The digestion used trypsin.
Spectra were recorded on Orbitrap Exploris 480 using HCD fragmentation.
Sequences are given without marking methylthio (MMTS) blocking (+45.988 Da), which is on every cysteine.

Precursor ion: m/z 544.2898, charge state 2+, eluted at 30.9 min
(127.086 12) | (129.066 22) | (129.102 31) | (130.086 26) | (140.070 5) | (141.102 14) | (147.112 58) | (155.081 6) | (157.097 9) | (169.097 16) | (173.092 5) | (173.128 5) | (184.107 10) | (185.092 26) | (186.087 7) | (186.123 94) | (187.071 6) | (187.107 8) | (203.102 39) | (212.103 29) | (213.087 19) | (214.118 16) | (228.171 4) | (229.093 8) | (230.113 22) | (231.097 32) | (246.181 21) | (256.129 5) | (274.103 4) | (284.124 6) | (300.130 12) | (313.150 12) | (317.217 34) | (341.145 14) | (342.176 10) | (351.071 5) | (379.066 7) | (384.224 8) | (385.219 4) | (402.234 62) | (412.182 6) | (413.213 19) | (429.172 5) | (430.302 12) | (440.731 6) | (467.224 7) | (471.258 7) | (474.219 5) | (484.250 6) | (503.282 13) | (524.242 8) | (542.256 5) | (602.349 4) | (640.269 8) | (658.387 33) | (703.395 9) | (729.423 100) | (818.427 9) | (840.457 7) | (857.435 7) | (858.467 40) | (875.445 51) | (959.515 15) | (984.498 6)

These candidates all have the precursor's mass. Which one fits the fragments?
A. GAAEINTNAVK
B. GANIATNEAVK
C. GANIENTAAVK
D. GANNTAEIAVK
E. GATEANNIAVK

Answer: E, GATEANNIAVK.

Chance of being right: 0.99
Assignments:
mz,ion
129.066,b(2)
129.102,y(1)-H2O
130.086,y(1)-NH3
147.112,y(1)
155.081,int AT-H2O
173.092,int AT
186.087,int AN
203.102,int TE-CO
212.103,b(3)-H2O
213.087,int TE-H2O
228.171,y(2)-H2O
229.093,int NN
230.113,b(3)
231.097,int TE
246.181,y(2)
300.130,int ANN
317.217,y(3)
341.145,b(4)-H2O
342.176,int NNI
412.182,b(5)-H2O
413.213,int ANNI
429.172,int EANN
430.302,y(4)
471.258,y(9)-H2O^2+
640.269,b(7)-H2O
658.387,y(6)
729.423,y(7)
840.457,y(8)-H2O
858.467,y(8)
959.515,y(9)